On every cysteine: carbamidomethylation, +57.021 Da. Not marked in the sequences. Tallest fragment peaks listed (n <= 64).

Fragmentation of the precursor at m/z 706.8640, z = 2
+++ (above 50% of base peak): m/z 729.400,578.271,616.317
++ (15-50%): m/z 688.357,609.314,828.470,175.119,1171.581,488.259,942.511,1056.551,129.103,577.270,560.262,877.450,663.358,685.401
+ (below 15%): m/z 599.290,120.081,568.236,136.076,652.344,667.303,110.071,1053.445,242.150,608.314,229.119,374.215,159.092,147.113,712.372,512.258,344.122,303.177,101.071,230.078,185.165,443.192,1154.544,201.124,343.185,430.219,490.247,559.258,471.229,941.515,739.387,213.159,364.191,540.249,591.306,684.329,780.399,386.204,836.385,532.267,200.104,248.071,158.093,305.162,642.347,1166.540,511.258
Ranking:
#1 GAIDNNVIQNAQR (confidence 99%)
Modifications: none | Molecular formula: C57H97N21O21 | Matched intensity: 50% | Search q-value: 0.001 | Neutral mass: 1411.713 Da | Order not shown by the fragments: G1-I3
Peak labels:
  101.071 a(2)
  158.093 y(1)-NH3
  175.119 y(1)
  185.165 internal-VI-CO
  200.104 internal-AQ
  201.124 internal-ID-CO
  213.159 internal-VI
  229.119 internal-ID
  230.078 internal-DN
  242.150 b(3)
  303.177 y(2)
  344.122 internal-DNN
  374.215 y(3)
  488.259 y(4)
  568.236 b(6)-NH3
  599.290 y(5)-NH3
  616.317 y(5)
  667.303 b(7)-NH3
  684.329 b(7)
  712.372 y(6)-NH3
  729.400 y(6)
  828.470 y(7)
  942.511 y(8)
  1056.551 y(9)
  1154.544 y(10)-NH3
  1171.581 y(10)

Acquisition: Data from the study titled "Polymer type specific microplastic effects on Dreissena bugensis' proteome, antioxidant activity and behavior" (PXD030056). Sampled organism(s): Dreissena rostriformis bugensis. Experimental condition: material: digestive gland. Proteolytic enzyme: trypsin. Spectra were acquired on Q Exactive HF-X.